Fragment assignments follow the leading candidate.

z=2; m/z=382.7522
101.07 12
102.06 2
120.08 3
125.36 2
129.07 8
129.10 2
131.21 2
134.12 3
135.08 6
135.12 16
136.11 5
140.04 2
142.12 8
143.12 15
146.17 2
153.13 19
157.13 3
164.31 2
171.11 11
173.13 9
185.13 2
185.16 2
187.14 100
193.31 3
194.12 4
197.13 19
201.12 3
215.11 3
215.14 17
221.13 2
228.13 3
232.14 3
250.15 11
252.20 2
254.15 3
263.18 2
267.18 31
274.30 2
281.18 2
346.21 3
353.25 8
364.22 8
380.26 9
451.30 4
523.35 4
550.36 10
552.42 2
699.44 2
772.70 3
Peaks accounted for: 153.13 (y1+ +K(+6.02)) | 267.18 (y2+ +N) | 380.26 (y3+ +I) | 451.30 (y4+ +A) | 550.36 (y5+ +V) | 215.14 (b2+ +TI) | 135.12 (y1-H2O+) | 136.11 (y1-NH3+) | 250.15 (y2-NH3+) | 197.13 (b2-H2O+) | 187.14 (a2+) | 143.12 (internal VA-CO) | 157.13 (internal AI-CO) | 171.11 (internal VA) | 185.13 (internal AI) | 228.13 (internal IN)
Top candidate: TIVAINK(+6.02) 99%
Chemical formula: C28[13C]6H63N9O10
Theoretical neutral mass: 763.4899 Da
Explained intensity: 69%
Cleavages seen: 5 of 6
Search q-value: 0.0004
Organism: Mus musculus
Neutral mass: 763.490 Da

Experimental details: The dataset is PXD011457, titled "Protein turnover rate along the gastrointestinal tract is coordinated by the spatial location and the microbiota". The origin of the sample is Mus musculus. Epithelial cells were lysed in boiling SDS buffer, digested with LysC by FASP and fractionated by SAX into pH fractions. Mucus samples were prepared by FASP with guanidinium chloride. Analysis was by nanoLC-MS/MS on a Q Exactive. These are HCD spectra.